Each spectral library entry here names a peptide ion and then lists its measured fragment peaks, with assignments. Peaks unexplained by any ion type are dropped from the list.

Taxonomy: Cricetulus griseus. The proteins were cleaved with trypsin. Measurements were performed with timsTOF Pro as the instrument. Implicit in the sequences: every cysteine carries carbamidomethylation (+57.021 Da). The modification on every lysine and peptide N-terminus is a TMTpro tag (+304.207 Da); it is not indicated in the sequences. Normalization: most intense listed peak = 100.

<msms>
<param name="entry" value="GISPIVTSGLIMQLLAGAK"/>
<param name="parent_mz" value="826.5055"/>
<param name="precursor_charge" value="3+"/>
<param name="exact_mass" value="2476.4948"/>
<moz>104.055 185.130 451.319 475.314 544.350 562.353 579.378 650.415 763.501 772.488 871.556 876.589 954.595 972.607 1098.645 1116.649 1229.747 1342.820</moz>
<rel_int>11 4 15 10 7 33 75 65 43 83 71 9 23 56 100 36 41 26</rel_int>
<ann>"immonium M" "internal-LA" "y1" "b2" "b3-H2O" "b3" "y3" "y4" "y5" "b5" "b6" "y6" "b7-H2O" "b7" "b9-H2O" "b9" "b10" "b11"</ann>
</msms>
ID confidence: high